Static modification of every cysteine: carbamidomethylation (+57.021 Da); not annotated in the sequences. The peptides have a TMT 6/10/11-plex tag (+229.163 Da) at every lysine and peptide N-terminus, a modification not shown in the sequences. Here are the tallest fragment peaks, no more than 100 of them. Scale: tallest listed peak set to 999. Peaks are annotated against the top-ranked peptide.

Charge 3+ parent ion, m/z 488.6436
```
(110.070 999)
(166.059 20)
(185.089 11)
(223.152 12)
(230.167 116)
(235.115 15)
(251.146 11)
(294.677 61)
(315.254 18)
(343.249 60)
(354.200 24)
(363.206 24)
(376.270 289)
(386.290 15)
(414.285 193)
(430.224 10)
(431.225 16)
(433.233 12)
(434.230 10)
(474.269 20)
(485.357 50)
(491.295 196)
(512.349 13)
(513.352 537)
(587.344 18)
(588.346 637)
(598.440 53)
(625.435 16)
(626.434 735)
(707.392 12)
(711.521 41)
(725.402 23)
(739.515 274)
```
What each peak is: 376.270 = y(1), 491.295 = y(2), 588.346 = y(3), 294.677 = y(3)^2, 725.402 = y(4), 363.206 = y(4)^2, 343.249 = b(1), 414.285 = b(2), 513.352 = b(3), 626.434 = b(4), 739.515 = b(5), 474.269 = y(2)-NH3, 707.392 = y(4)-H2O, 354.200 = y(4)-H2O^2, 315.254 = a(1), 386.290 = a(2), 485.357 = a(3), 598.440 = a(4), 711.521 = a(5), 223.152 = internal-LH-CO, 235.115 = internal-HP, 251.146 = internal-LH, 110.070 = imm. H, 230.167 = cleaved tag
Best hit: LAVLLHPDK (confident)
Elemental formula: C63[13C]8H120N14[15N]2O16
Calculated monoisotopic mass: 1462.9277 Da
Precursor error: -12.8 ppm
Explained intensity: 97%
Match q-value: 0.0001
Source protein: DnaJ homolog subfamily C member 27 (Dnajc27, Q8CFP6)
Precursor neutral mass: 1462.909 Da

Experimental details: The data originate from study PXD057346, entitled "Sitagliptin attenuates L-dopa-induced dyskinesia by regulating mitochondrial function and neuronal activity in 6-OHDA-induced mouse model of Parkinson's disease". The material is from Mus musculus. The sample: run type: fraction series; material: striatum; mixed conditions: vehicle + L-dopa and sitagliptin + L-dopa; fraction: fraction 01. Protein digestion was performed with trypsin. Acquired on Orbitrap Exploris 240 with HCD.